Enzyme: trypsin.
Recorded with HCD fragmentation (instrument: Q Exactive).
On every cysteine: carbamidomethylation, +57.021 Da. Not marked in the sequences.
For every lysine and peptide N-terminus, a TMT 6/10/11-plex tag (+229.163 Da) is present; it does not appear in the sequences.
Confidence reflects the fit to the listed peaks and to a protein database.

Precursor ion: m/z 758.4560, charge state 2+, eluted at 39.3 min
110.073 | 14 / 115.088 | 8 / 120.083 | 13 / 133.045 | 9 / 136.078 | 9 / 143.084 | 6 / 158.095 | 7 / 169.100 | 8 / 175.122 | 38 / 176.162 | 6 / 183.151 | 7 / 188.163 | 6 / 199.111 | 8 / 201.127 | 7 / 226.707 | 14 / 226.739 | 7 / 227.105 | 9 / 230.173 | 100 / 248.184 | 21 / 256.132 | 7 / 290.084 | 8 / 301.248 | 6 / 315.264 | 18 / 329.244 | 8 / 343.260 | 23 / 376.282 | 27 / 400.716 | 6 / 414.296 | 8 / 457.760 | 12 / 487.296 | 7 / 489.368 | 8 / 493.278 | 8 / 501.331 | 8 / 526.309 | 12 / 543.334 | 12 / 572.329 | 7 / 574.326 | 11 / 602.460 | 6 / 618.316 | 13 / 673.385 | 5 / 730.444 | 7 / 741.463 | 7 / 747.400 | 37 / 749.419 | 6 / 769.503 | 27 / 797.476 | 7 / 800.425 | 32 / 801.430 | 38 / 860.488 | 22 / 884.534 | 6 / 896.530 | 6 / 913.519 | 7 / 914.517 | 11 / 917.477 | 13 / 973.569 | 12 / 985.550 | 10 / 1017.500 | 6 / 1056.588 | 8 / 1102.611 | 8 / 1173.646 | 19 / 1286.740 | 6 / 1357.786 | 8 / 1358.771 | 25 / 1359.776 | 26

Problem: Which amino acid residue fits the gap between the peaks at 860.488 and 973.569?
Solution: Gap: 113.081 | Match: leucine or isoleucine (L/I) | Residue mass: 113.084

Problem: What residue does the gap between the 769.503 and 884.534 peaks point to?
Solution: Difference 115.031, in line with aspartate (D) (residue mass 115.027).

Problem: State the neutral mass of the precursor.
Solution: Result 1514.897 Da; calc: (m/z − 1.00728) × 2.

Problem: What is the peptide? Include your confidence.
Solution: IASMDIIPASLR (99%)

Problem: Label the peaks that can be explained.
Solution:
  175.12 y1
  543.33 y5
  769.50 y7
  884.53 y8
  1102.61 y10
  1173.65 y11
  343.26 b1
  414.30 b2
  501.33 b3
  747.40 b5
  860.49 b6
  973.57 b7
  158.10 y1-NH3
  526.31 y5-NH3
  315.26 a1
  256.13 int PAS
  230.17 cleaved tag

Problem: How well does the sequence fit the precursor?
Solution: Against the calculated m/z of 758.4419, the error is +18.5 ppm.

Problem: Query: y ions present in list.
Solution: y1, y5, y7, y8, y10 and y11.

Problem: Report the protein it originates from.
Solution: DNA gyrase subunit A, chloroplastic/mitochondrial (GYRA, Q9CAF6), residues 794 to 805 (other genes whose proteins hold it: 1).

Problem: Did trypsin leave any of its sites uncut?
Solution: The peptide contains none.